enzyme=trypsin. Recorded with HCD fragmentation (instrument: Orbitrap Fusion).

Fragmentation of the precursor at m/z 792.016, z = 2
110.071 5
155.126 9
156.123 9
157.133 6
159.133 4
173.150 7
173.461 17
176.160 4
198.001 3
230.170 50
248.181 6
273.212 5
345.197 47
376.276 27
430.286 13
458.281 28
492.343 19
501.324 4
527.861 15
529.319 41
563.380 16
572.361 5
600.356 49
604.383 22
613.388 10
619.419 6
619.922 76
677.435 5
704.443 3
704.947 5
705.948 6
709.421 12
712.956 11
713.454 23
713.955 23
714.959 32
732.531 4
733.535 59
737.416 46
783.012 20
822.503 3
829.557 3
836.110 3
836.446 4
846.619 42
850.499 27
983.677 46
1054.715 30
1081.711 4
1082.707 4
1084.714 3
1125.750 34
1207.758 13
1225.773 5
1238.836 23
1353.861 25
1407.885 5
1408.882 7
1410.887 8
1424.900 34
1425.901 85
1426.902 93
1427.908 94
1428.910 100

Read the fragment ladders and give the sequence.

The neutral mass of the precursor (m/z 792.016, 2+) is 1582.017 Da.

Start at 19.018 (water plus a proton) and follow the y series from the C-terminus:
y1 376.276: +357.258 = K(+229.16)
y2 733.535: +357.259 = K(+229.16)
y3 846.619: +113.084 = L/I
y4 983.677: +137.058 = H
y5 1054.715: +71.038 = A
y6 1125.750: +71.035 = A
y7 1238.836: +113.086 = L/I
Whole peptide (MH+) minus the last y ion: 344.19 = D with the terminal +229.16

From a start of one proton (1.007), the b ions read from the N-terminal end:
b1 345.197: +344.190 = D with the terminal +229.16
b2 458.281: +113.084 = L/I
b3 529.319: +71.038 = A
b4 600.356: +71.037 = A
b5 737.416: +137.060 = H
b6 850.499: +113.083 = L/I
b7 1207.758: +357.259 = K(+229.16)
Taking water and the last b ion from MH+ leaves 357.26 = K(+229.16)

Record: peptide (tmt)-DIAAHIK(tmt)K(tmt), matched; mass 1582.017 Da, calculated. Note that the steps do not separate L from I.

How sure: 99%
Explained peaks: y1 = 376.276; y2 = 733.535; y3 = 846.619; y4 = 983.677; y4^2 = 492.343; y5 = 1054.715; y5^2 = 527.861; y6 = 1125.750; y6^2 = 563.380; y7 = 1238.836; y7^2 = 619.922; b1 = 345.197; b2 = 458.281; b3 = 529.319; b4 = 600.356; b5 = 737.416; b6 = 850.499; b7 = 1207.758; b7^2 = 604.383; a2 = 430.286; a3 = 501.324; a4 = 572.361; a5 = 709.421; a6 = 822.503; p-H2O^2 = 783.012; imm(H) = 110.071; intact tag = 230.170